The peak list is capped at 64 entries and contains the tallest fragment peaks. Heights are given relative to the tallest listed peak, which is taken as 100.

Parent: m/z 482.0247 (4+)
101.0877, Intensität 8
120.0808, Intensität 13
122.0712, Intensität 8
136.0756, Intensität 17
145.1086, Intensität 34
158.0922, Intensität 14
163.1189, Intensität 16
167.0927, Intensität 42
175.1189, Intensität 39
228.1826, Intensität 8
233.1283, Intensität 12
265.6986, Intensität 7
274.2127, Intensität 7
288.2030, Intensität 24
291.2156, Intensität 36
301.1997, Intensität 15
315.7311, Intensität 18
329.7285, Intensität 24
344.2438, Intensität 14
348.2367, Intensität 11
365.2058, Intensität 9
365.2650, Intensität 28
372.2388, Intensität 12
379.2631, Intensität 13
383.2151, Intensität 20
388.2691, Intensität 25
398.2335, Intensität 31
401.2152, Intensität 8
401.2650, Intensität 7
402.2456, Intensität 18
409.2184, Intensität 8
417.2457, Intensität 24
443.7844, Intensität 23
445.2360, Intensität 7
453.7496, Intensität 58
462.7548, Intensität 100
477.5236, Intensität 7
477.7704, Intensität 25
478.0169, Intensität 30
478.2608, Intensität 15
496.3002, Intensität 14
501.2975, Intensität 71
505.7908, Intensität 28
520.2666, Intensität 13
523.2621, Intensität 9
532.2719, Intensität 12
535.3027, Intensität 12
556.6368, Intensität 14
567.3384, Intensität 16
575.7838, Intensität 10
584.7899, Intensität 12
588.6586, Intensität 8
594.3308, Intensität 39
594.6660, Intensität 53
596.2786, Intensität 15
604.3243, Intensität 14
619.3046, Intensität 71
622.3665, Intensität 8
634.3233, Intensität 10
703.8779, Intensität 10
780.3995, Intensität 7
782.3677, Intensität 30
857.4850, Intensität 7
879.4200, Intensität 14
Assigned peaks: 175.1189 y1 +R, 409.2184 y3 +SF, 523.2621 y4 +N, 398.2335 y5 2+ +K[iTRAQ4plex], 462.7548 y6 2+ +E, 520.2666 y7 2+ +D, 584.7899 y8 2+ +E, 634.3233 y9 2+ +V, 556.6368 y11 3+ +K[iTRAQ4plex]Q, 265.6986 b2 2+ +[iTRAQ4plex]-LK[iTRAQ4plex], 329.7285 b3 2+ +Q, 379.2631 b4 2+ +V, 443.7844 b5 2+ +E, 501.2975 b6 2+ +D, 535.3027 b10 3+, 158.0922 y1-NH3, 453.7496 y6-H2O 2+, 575.7838 y8-H2O 2+, 477.5236 parent-H2O 4+, 477.7704 parent-NH3 4+, 120.0808 immonium F, 145.1086 cleaved tag, 478.0169 parent-NH3 4+ iso1
Best hit: [iTRAQ4plex]-LK[iTRAQ4plex]QVEDEK[iTRAQ4plex]NSFR
Confidence: almost certain
Other candidates: -
Chemical formula: C76[13C]9H141N22[15N]3O25
Bond coverage: 11 of 11
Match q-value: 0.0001
Protein: Myosin-9 (MYH9, P35579)
Organism: Homo sapiens
Observed mass: 1924.070 Da
Residues whose order the peaks leave open: none

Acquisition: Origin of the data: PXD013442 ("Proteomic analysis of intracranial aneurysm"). Species sampled: Homo sapiens. The sample: material: brain vessel tissue; groups in itraq mix: control and three intracranial aneurysm subgroups (pooled). Proteolysis: trypsin. Run on LTQ Orbitrap, fragmented with HCD.